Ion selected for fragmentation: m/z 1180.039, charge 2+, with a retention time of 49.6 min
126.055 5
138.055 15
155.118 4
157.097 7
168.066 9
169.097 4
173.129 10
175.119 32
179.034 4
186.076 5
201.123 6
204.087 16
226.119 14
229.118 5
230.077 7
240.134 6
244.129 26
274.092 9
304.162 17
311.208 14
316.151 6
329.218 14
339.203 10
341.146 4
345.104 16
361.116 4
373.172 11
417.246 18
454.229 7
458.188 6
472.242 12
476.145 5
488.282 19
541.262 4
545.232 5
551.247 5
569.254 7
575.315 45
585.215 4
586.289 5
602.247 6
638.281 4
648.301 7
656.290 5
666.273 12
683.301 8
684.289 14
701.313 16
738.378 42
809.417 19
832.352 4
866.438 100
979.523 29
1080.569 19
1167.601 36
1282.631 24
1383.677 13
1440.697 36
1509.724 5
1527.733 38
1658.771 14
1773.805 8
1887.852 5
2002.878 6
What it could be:
* VGSIDNDMSGTDSTIGAYSALER: confident, 99%
Modified residues: none
Calculated monoisotopic mass: 2358.0645 Da
Matched intensity: 82%
Backbone bonds with an ion: 21 of 22
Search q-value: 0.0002
Taxon: Saccharomyces cerevisiae
Order not fixed by the main ion series: V1-G2
Marked peaks: y8 = 866.438, y5 = 575.315, y6 = 738.378, y15 = 1527.733, y11 = 1167.601, y14 = 1440.697, y1 = 175.119, y9 = 979.523, b3 = 244.129, y12 = 1282.631, y4 = 488.282, y7 = 809.417, y10 = 1080.569, y3 = 417.246, y2 = 304.162, int(DND) = 345.104, b7 = 701.313, y16 = 1658.771, b3-H2O = 226.119, b7-NH3 = 684.289, y13 = 1383.677, b5 = 472.242, int(GSID) = 373.172, b4-H2O = 339.203, int(SI-CO) = 173.129, b7-H2O = 683.301, y17 = 1773.805, b5-H2O = 454.229, b2 = 157.097, int(DN) = 230.077, b6-NH3 = 569.254, int(SI) = 201.123, int(SID) = 316.151, int(IDND) = 458.188, y19 = 2002.878, b6 = 586.289, int(ID) = 229.118, y18 = 1887.852, int(DNDM) = 476.145, y15-H2O = 1509.724, int(NDM) = 361.116, b8 = 832.352

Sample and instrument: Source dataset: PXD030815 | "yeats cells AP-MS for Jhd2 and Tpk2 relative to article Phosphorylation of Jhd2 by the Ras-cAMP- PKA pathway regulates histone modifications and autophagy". Derived from Saccharomyces cerevisiae. Experimental condition: material: affinity-purified protein complexes from cell lysate; medium: YPD rich medium; time: grown to OD600 1.0; extract: anti-FLAG or IgG bead affinity purification, on-bead trypsin digest. Protease used: trypsin. Precursors were fragmented using HCD; instrument: Q Exactive HF.